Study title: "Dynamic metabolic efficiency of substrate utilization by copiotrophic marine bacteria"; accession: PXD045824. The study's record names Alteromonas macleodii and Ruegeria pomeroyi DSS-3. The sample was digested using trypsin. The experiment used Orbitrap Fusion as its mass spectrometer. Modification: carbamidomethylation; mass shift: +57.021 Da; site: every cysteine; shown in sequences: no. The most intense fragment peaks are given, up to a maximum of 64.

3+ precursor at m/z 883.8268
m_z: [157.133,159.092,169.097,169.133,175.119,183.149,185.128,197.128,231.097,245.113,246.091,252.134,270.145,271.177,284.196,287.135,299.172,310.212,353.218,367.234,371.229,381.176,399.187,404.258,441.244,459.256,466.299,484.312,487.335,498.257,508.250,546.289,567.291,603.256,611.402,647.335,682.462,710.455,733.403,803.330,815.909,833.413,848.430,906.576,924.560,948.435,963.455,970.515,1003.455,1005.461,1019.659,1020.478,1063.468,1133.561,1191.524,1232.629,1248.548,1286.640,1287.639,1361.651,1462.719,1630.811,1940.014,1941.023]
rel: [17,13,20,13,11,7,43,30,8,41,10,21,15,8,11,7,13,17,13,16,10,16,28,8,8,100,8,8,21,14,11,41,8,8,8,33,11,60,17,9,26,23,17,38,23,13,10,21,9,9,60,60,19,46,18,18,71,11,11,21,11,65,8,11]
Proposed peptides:
  KVAIAAGVPVIPATEVLGDDMDAIRK: firm
PTMs: none
Formula: C117H201N31O36S
Calculated monoisotopic mass: 2648.4571 Da
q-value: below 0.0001
Taxon: Ruegeria pomeroyi
Neutral mass: 2648.459 Da
Residues the ladder does not order: K1-V8, P12-A13, T14-E15, M21-D22, A23-K26
Assigned peaks: 252.134 is int(PAT-H2O) | 270.145 is int(PAT) | 299.172 is int(AAGV) | 310.212 is int(PVI) | 353.218 is int(GVPV) | 399.187 is int(PATE) | 404.258 is b9^2 | 466.299 is b5-NH3 | 487.335 is y4 | 498.257 is int(PATEV) | 682.462 is a8 | 710.455 is b8 | 733.403 is y6 | 815.909 is y15^2 | 848.430 is y7 | 906.576 is b10 | 963.455 is y8 | 970.515 is y18^2 | 1003.455 is y9-NH3 | 1019.659 is b11 | 1020.478 is y9 | 1133.561 is y10 | 1232.629 is y11 | 1462.719 is y13 | 1630.811 is y15 | 1940.014 is y18 | 1941.023 is y18 isotope
Probably mixed in: IAVSLAEGTQMNAIGGADDWTSPGGTK, 3+, precursor 883.09. Ions: 185.128 is b2 | 284.196 is b3 | 371.229 is b4 | 459.256 is y5 | 484.312 is b5 | 546.289 is y6 | 647.335 is y7 | 833.413 is y8 | 948.435 is y9 | 1063.468 is y10 | 1191.524 is y12 | 1248.548 is y13 | 1286.640 is b13